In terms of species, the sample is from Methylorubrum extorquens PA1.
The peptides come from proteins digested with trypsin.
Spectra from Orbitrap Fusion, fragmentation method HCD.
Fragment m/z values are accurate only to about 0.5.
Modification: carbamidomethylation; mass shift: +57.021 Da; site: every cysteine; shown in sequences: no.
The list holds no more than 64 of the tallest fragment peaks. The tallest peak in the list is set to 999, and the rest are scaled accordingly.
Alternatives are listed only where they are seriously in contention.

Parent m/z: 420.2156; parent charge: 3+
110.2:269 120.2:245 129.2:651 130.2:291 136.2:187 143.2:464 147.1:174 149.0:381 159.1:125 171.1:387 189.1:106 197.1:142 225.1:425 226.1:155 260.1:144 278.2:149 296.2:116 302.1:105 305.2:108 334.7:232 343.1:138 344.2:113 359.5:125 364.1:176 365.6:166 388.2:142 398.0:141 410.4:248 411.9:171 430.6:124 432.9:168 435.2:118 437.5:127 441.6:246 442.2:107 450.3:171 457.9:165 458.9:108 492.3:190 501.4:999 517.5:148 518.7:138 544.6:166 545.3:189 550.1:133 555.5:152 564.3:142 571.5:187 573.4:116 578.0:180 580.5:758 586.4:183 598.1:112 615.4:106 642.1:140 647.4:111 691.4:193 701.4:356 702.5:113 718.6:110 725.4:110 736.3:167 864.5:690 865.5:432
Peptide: VASHYDRPWK
Confidence: firm
Other contenders: n/a
Modifications: none
Formula: C58H83N17O15
Calculated monoisotopic mass: 1257.6255 Da
Intensity explained: 44%
Bonds covered: 7 of 9
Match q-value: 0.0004
Annotated peaks: y1 at 147.1, y4 at 586.4, y5 at 701.4, y6 at 864.5, y6++ at 432.9, y7++ at 501.4, y8++ at 545.3, y9++ at 580.5, b2 at 171.1, y1-H2O at 129.2, a2 at 143.2, H immonium at 110.2, Y immonium at 136.2, W immonium at 159.1, y5 13C at 702.5, y6 13C at 865.5